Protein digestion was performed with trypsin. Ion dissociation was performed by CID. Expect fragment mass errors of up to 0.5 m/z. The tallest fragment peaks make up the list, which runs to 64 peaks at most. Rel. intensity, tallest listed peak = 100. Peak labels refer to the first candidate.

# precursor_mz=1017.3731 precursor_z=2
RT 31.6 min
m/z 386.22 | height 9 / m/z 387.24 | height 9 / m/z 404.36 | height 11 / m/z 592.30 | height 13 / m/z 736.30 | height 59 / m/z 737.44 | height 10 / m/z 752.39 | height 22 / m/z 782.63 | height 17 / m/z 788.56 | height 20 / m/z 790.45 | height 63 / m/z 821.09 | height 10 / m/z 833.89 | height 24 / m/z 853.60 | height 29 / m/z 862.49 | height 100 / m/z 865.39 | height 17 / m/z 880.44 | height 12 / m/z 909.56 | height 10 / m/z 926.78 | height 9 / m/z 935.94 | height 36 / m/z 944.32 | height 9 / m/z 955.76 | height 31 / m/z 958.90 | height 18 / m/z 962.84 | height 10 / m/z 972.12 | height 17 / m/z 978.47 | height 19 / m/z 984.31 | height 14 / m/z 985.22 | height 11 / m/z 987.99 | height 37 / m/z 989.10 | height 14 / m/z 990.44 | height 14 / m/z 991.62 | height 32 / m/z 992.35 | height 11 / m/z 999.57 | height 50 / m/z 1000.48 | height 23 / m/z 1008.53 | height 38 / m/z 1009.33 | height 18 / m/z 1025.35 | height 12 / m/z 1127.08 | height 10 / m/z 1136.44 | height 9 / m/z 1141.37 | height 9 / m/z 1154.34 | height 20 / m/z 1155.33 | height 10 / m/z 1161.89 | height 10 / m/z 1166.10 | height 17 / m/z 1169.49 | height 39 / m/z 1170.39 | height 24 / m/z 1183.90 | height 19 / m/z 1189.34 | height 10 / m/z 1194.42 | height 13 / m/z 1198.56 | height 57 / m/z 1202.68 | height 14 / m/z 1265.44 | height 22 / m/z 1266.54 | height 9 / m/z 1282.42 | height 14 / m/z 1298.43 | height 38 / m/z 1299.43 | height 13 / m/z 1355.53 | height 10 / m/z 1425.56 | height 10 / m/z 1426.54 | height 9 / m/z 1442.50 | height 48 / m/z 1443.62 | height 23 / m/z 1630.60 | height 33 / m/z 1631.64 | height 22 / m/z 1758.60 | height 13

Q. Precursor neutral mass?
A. 2032.732 Da [(m/z − 1.00728) × 2].

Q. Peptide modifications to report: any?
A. Yes, it has carbamidomethylation on C6, carbamidomethylation on C9 and carbamidomethylation on C12.

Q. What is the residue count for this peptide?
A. It has 16 residues.

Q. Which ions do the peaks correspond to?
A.
ion	m/z
y3-18	386.22
y3-17	387.24
y3	404.36
b5	592.30
y6	736.30
y6 iso1	737.44
b6	752.39
y12(2+)	790.45
y13(2+)	833.89
y14(2+)	862.49
y7	865.39
b7	880.44
y15(2+)	935.94
b8-17	992.35
prec-18(2+)	1008.53
y8	1025.35
y9-18	1136.44
y9	1154.34
y9 iso1	1155.33
b9	1169.49
b9 iso1	1170.39
y10-17	1265.44
y10-17 iso1	1266.54
y10	1282.42
b10	1298.43
b10 iso1	1299.43
b11	1355.53
y11-17	1425.56
y11-17 iso1	1426.54
y11	1442.50
y11 iso1	1443.62
b13	1630.60
b13 iso1	1631.64
b14	1758.60

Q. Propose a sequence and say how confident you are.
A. YFGSHC(+57.02)QEC(+57.02)EGC(+57.02)DQEK, probability 0.99